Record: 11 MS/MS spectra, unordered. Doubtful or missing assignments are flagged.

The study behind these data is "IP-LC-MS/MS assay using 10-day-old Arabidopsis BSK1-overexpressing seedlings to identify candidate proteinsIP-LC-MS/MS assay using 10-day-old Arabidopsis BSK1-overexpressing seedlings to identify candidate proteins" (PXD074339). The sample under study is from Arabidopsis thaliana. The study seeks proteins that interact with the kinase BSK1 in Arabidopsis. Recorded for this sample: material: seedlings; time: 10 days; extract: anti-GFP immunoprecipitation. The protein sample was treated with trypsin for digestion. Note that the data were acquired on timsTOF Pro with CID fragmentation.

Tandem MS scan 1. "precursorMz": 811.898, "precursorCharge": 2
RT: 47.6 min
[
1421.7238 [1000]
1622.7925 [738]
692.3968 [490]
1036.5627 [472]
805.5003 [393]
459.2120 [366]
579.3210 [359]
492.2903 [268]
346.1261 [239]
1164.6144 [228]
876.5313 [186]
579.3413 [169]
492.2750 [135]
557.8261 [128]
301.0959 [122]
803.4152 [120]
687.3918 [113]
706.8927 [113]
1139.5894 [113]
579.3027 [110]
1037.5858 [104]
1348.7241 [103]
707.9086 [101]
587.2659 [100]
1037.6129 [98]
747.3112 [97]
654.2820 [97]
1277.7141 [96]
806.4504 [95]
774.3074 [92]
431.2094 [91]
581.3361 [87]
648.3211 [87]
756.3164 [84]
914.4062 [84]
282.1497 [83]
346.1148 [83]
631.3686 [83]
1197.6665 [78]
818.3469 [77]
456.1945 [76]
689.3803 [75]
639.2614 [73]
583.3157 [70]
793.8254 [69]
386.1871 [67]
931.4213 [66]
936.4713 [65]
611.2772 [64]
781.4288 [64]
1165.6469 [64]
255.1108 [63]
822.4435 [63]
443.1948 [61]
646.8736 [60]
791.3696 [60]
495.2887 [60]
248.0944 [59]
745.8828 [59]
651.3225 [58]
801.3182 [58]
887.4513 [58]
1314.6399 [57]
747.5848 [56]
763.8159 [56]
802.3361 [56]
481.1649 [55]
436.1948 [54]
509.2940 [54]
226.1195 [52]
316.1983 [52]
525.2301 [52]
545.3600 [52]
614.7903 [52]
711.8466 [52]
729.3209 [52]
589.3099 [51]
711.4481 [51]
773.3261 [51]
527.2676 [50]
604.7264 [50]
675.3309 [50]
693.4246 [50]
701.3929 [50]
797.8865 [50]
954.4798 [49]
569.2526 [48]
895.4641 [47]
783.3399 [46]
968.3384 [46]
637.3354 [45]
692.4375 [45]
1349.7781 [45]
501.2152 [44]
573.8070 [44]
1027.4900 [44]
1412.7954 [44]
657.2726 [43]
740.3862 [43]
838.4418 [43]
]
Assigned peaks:
492.2750  y4+
579.3210  y5+ +S
692.3968  y6+ +L
805.5003  y7+ +I
876.5313  y8+ +A
1036.5627  y9+ +C(cam)
1164.6144  y10+ +Q
1277.7141  y11+ +L
1348.7241  y12+ +A
346.1148  b3+ +(cam)-GC(cam)A
459.2120  b4+ +L
587.2659  b5+ +Q
747.3112  b6+ +C(cam)
818.3469  b7+ +A
931.4213  b8+ +I
573.8070  y10-H2O++
745.8828  y13-H2O++
569.2526  b5-H2O+
801.3182  b7-NH3+
914.4062  b8-NH3+
1027.4900  b9-NH3+
431.2094  a4+
Sequence: (cam)-GC(cam)ALQC(cam)AILSPTFK - leaning, 80%; or other - doubtful, 20%

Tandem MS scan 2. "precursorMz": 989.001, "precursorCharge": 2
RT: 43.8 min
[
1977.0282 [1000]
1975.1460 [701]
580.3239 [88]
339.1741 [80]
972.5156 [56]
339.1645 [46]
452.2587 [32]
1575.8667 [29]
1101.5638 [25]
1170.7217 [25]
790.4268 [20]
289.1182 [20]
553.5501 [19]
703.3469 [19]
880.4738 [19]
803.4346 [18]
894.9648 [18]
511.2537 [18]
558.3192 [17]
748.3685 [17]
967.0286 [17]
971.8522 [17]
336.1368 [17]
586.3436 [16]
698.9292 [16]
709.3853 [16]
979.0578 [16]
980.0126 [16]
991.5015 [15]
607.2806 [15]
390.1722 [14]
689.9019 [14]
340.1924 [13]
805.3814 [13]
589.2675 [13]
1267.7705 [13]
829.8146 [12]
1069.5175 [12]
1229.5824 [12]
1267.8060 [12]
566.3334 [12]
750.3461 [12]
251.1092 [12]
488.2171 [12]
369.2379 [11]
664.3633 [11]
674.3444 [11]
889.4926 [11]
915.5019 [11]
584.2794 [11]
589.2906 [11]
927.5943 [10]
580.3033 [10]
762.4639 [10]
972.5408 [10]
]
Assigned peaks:
674.3444  y5+
915.5019  y7+ +IQ
972.5156  y8+ +G
1101.5638  y9+ +E
980.0126  precursor-H2O++
Sequence: AEAESFLKEGIQEQLER - leaning, 70%; or other - doubtful, 30%

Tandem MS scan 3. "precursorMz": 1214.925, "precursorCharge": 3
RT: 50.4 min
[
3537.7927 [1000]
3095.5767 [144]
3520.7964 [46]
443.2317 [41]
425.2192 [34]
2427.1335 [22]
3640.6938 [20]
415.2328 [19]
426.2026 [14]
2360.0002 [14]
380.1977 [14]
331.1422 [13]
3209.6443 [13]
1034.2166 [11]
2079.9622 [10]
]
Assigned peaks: -
Sequence: no peptide assigned

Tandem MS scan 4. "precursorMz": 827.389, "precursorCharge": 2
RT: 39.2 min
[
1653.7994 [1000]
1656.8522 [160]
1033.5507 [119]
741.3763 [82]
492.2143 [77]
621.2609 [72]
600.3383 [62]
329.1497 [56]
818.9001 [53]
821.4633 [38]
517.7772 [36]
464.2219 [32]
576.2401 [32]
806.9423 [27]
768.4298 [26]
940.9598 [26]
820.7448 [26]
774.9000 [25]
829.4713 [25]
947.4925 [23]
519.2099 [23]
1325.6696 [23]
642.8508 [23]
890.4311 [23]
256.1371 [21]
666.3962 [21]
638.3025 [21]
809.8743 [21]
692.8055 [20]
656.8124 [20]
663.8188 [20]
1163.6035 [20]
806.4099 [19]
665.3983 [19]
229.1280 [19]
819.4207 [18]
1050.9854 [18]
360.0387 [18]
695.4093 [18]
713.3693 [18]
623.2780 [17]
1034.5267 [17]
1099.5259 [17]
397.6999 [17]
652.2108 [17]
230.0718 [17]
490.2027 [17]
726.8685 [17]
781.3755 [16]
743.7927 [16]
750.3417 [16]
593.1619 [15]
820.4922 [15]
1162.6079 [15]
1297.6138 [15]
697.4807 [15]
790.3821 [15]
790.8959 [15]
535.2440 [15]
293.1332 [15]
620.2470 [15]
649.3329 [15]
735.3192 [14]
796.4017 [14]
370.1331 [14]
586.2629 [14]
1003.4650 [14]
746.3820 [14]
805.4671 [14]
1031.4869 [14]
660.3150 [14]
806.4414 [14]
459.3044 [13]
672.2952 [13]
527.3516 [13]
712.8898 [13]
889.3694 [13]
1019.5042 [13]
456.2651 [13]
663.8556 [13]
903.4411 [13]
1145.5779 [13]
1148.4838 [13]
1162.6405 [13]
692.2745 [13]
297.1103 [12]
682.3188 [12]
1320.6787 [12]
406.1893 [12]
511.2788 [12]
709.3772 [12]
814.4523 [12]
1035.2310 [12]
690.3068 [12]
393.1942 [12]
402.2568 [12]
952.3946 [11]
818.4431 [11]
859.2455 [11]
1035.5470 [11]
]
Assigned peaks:
821.4633  y6+
1033.5507  y8+ +PD
741.3763  y12++
329.1497  b3+ +D(cam)GV
492.2143  b4+ +Y
621.2609  b5+ +E
464.2219  a4+
1653.7994  precursor+
Sequence: D(cam)GVYEPDFEKLER - doubtful, 20%; or (cam)-DGVYEPDFEKLER - doubtful, 15%; or other - leaning, 65%
Too few site-determining ions to place the modification firmly.

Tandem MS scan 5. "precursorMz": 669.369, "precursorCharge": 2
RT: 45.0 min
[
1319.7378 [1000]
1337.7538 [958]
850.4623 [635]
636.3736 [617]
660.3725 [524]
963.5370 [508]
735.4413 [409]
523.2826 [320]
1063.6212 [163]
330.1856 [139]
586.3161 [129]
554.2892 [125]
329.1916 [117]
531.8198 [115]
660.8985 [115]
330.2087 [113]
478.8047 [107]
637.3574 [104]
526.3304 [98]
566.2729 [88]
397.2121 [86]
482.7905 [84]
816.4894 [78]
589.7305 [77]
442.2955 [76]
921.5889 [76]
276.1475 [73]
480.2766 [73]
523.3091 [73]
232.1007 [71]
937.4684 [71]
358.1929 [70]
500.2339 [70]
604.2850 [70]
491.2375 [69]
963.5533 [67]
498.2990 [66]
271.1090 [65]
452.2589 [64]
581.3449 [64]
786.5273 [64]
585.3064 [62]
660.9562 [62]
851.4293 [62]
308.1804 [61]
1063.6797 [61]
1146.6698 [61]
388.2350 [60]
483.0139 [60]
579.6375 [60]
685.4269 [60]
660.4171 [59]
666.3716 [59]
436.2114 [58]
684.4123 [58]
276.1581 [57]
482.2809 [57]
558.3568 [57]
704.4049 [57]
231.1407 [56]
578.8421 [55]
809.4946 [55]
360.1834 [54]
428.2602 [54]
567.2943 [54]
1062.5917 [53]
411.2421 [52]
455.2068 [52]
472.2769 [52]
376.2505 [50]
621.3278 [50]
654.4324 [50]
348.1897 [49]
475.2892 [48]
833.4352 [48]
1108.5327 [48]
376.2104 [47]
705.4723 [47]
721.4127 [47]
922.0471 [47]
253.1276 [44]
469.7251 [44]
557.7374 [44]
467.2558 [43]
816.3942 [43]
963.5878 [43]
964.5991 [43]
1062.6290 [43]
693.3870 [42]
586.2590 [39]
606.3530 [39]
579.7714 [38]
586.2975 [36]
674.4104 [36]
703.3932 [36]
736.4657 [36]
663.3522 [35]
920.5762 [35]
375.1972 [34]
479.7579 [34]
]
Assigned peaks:
329.1916  y3+ +PGR
523.2826  y4+ +H(cam)
850.4623  y7+ +DVL
963.5370  y8+ +I
482.2809  y8++
1062.5917  y9+ +V
375.1972  b3+ +QFV
833.4352  y7-NH3+
585.3064  b5-H2O+
586.2975  b5-NH3+
660.3725  precursor-H2O++
Sequence: QFVIDVLH(cam)PGR - fairly confident, 90%
Matched intensity: 22% | Residues whose order the peaks leave open: Q1-F2, D5-L7, P9-R11

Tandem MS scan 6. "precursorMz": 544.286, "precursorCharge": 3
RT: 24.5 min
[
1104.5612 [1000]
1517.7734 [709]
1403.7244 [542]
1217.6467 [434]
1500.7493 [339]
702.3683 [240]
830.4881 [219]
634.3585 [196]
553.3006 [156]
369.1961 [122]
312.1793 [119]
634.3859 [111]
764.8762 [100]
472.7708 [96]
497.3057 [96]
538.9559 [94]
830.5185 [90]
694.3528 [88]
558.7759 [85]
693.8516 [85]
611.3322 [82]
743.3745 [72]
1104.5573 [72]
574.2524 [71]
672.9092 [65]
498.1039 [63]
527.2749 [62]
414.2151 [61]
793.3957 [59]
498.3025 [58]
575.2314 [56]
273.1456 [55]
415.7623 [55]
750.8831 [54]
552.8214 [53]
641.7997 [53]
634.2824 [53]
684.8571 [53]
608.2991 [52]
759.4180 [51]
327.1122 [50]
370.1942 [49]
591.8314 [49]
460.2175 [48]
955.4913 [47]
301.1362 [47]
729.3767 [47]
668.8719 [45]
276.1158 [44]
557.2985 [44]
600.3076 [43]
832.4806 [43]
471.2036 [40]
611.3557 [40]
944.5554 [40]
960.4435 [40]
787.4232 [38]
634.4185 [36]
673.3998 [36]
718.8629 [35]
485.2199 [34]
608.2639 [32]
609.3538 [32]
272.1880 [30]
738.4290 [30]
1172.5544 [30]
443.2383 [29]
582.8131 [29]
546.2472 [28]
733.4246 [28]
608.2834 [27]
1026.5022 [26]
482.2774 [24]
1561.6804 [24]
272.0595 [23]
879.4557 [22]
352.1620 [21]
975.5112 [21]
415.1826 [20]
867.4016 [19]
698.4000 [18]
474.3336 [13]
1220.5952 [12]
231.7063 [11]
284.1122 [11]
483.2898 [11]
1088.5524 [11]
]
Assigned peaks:
369.1961  y2+ +H(cam)R
497.3057  y3+ +K
634.3585  y4+ +H
733.4246  y5+ +V
830.4881  y6+ +P
472.7708  y7++ +N
1104.5573  y8+ +C(cam)
1217.6467  y9+ +I
1403.7244  y10+ +W
702.3683  y10++
1517.7734  y11+ +N
414.2151  b3+ +INW
693.8516  y10-NH3++
1500.7493  y11-NH3+
750.8831  y11-NH3++
558.7759  b9-H2O++
471.2036  C(cam)NPV internal
485.2199  IC(cam)NP internal
574.2524  NWIC(cam) internal
694.3528  y10-NH3++ isotope
Sequence: INWIC(cam)NPVHKH(cam)R - tentative, 40%; or INWIC(cam)NPVHK(cam)HR - doubtful, 30%; or INWIC(cam)NPVH(cam)KHR - doubtful, 5%; or other - doubtful, 25%
Too few site-determining ions to place the modification firmly.

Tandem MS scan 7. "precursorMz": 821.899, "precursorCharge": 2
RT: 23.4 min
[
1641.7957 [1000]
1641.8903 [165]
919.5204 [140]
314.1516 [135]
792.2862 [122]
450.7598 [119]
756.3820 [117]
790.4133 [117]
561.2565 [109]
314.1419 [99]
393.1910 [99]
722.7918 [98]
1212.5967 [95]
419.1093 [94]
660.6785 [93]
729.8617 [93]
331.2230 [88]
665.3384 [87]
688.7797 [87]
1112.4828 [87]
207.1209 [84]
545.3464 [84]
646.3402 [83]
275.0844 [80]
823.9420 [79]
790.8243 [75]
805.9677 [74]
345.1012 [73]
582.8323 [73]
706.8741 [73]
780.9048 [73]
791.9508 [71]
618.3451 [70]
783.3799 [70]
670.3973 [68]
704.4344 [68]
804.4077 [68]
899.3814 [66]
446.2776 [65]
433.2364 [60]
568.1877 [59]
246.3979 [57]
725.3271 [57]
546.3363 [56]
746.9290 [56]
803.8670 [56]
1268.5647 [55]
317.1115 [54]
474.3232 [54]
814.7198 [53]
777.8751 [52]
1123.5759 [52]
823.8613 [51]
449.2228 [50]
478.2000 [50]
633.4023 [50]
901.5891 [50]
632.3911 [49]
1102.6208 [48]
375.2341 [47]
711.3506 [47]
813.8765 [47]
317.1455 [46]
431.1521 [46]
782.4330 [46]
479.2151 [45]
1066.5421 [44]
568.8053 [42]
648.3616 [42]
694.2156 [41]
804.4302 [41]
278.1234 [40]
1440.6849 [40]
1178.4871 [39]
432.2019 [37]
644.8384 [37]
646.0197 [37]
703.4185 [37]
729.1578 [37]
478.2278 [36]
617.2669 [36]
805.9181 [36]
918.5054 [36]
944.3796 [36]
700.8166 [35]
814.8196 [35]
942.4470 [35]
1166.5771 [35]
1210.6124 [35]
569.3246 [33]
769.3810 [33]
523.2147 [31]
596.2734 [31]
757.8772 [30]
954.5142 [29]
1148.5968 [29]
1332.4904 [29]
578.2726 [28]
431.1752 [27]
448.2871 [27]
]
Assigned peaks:
375.2341  y3+ +TVR
545.3464  y5+ +AV
703.4185  y7+ +AS
918.5054  y9+ +NT
1166.5771  y11+ +TM(ox)
665.3384  y12++ +Y
757.8772  y15++ +GGA
314.1419  b4+
1268.5647  b13+
450.7598  y9-H2O++
1148.5968  y11-H2O+
1440.6849  y14-NH3+
Sequence: (cam)-AGGAYTM(ox)NTASAVTVR - tentative, 40%; or other - tentative, 60%

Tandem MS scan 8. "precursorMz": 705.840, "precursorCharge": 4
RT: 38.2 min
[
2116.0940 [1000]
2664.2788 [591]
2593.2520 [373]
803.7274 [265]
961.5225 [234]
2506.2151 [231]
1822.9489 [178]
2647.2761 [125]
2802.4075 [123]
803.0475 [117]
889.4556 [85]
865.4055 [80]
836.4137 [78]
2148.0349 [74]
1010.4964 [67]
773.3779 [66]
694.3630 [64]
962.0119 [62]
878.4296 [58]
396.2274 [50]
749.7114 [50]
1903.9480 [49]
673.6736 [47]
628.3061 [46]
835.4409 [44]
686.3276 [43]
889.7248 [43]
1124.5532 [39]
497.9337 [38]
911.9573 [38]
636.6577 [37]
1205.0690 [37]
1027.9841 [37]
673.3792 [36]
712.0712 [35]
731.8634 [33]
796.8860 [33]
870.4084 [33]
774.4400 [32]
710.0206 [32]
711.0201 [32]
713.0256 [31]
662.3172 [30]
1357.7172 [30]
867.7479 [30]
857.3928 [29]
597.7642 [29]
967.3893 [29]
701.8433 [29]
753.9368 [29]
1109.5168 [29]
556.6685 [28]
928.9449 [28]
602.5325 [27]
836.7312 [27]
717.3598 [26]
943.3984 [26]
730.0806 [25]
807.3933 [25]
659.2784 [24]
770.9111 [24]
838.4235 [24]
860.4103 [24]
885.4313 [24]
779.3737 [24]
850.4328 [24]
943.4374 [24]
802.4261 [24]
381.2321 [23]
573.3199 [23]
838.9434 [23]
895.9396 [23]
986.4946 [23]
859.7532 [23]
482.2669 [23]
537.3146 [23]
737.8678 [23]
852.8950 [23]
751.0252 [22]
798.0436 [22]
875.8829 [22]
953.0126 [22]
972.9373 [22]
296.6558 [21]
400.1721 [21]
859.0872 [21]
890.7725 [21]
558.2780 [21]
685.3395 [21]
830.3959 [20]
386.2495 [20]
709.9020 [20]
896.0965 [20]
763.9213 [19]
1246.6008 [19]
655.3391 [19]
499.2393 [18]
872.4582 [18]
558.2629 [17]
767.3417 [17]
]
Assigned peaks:
773.3779  y6+
872.4582  y7+ +V
802.4261  y12++
1903.9480  y14+ +WN
673.6736  y15+++ +D
2148.0349  y16+ +E
749.7114  y17+++ +V
803.0475  y18+++ +C(cam)
2506.2151  y19+ +V
2593.2520  y20+ +S
2664.2788  y21+ +A
558.2629  b14+++
850.4328  y13-H2O++
2647.2761  y21-NH3+
396.2274  b5-H2O+
655.3391  b7-H2O+
1246.6008  b21-NH3++
Sequence: GVASVC(cam)VEDWNNRK(cam)EFVC(cam)TVTHR - doubtful, 25%; or GVASVC(cam)VEDWNNRKE(cam)FVC(cam)TVTHR - doubtful, 10%; or other - leaning, 65%
Too few site-determining ions to place the modification firmly.

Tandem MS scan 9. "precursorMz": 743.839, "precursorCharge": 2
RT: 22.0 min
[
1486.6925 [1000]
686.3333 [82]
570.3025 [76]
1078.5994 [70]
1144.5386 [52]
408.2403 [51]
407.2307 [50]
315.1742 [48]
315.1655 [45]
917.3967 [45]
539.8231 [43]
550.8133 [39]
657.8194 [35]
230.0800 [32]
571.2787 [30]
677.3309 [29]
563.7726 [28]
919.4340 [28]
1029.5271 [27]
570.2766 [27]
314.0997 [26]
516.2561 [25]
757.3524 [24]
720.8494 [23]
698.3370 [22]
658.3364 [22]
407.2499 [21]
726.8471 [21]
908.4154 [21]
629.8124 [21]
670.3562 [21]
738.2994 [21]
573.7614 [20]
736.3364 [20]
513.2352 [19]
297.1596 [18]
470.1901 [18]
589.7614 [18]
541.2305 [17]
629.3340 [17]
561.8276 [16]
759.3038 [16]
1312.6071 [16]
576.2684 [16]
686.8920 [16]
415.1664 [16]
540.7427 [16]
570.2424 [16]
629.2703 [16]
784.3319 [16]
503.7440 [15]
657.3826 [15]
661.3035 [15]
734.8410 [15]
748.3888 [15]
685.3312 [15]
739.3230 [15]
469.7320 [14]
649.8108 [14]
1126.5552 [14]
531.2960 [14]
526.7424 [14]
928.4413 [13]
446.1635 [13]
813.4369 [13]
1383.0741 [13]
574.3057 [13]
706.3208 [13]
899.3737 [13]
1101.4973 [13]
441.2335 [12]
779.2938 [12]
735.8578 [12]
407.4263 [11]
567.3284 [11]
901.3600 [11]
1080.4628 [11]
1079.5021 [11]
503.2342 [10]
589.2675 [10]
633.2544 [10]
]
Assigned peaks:
407.2307  y3+ +PYK
570.3025  y4+ +Y
685.3312  y5+ +D
813.4369  y6+ +K
928.4413  y7+ +D
1144.5386  y9+ +DT
657.8194  y11++ +GI
686.3333  y12++ +G
230.0800  b3+ +N(deam)GG
917.3967  b9+
1080.4628  b10+ +Y
540.7427  b10++
589.2675  b11++ +P
563.7726  y9-H2O++
677.3309  y12-H2O++
541.2305  b6-H2O+
899.3737  b9-H2O+
734.8410  precursor-H2O++
1486.6925  precursor+
Sequence: N(deam)GGIDTDKDYPYK - confident, 99%
Matched intensity: 55% | Residues whose order the peaks leave open: D5-T6, Y12-K13

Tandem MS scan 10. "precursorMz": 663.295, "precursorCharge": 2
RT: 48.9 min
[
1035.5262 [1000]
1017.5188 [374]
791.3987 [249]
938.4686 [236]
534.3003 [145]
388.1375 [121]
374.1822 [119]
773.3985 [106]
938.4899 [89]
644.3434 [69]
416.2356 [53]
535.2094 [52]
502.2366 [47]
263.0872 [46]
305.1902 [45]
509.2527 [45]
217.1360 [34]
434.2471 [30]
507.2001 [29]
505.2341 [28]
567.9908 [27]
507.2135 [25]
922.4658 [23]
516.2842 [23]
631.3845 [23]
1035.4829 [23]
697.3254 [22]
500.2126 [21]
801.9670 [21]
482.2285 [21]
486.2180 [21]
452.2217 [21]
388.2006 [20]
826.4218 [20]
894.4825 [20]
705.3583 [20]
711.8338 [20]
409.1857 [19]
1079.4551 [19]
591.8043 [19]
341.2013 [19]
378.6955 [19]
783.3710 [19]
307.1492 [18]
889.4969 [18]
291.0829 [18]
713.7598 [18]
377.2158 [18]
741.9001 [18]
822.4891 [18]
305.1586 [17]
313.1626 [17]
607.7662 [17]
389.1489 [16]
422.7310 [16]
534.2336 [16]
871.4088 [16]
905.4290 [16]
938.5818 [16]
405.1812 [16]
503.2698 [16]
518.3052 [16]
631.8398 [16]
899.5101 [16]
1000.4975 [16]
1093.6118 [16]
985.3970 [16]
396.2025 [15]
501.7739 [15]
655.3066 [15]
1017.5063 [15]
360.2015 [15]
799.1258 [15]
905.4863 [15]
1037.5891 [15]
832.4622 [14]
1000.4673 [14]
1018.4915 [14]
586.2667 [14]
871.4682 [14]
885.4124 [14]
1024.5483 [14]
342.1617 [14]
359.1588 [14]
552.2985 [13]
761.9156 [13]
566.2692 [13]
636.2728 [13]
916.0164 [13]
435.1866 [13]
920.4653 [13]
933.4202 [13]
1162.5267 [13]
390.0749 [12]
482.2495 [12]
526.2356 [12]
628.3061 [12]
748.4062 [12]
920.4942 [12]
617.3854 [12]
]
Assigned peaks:
305.1902  y3+ +GTK
534.3003  y5+ +TQ
791.3987  y7+ +EQ
396.2025  y7++
938.4686  y8+ +F
1035.5262  y9+ +P
591.8043  y10++ +F
291.0829  b2+ +C(pyrocam)F
388.1375  b3+ +P
535.2094  b4+ +F
516.2842  y5-H2O+
644.3434  y6-H2O+
920.4653  y8-H2O+
1017.5063  y9-H2O+
1018.4915  y9-NH3+
263.0872  a2+
507.2135  a4+
359.1588  EQT internal
405.1812  FEQ internal
502.2366  PFEQ internal
Sequence: C(pyrocam)FPFEQTQGTK - tentative, 40%; or other - tentative, 60%

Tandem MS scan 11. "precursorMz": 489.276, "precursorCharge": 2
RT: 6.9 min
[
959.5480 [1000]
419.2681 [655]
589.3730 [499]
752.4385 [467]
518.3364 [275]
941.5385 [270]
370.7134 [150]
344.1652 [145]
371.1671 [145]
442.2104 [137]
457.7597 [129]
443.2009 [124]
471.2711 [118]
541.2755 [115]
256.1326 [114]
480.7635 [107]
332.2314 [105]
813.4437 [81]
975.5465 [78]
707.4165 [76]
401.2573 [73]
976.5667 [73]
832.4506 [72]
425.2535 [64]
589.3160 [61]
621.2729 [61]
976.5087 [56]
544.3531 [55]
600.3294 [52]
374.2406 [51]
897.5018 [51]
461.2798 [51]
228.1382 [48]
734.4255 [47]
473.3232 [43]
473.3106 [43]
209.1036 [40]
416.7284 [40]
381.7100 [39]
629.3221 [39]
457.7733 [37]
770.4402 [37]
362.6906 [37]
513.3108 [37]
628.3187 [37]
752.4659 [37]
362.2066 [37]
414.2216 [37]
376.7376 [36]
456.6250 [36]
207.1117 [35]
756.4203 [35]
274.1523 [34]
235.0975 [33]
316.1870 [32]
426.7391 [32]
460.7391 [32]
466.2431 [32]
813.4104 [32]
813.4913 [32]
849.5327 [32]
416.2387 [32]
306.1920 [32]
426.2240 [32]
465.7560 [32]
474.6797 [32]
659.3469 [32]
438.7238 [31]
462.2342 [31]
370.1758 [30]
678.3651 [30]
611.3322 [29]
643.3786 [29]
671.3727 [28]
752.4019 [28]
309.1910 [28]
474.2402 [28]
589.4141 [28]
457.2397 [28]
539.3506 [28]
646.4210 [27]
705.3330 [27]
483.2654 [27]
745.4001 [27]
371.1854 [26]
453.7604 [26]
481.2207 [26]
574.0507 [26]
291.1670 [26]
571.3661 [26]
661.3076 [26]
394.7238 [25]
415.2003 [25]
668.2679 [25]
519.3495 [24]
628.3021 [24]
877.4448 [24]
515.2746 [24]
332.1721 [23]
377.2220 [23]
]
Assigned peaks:
332.2314  y2+ +K(cam)K
419.2681  y3+ +S
518.3364  y4+ +V
589.3730  y5+ +A
752.4385  y6+ +Y
425.2535  y7++ +P
401.2573  y3-H2O+
571.3661  y5-H2O+
734.4255  y6-H2O+
832.4506  y7-NH3+
416.2387  y7-H2O++
416.7284  y7-NH3++
442.2104  b4-H2O+
443.2009  b4-NH3+
541.2755  b5-H2O+
628.3187  b6-H2O+
813.4437  b7-H2O+
480.7635  precursor-NH3++
Sequence: QPYAVSK(cam)K - leaning, 70%; or QPYAVSKK(cam) - doubtful, 5%; or other - doubtful, 25%
Too few site-determining ions to place the modification firmly.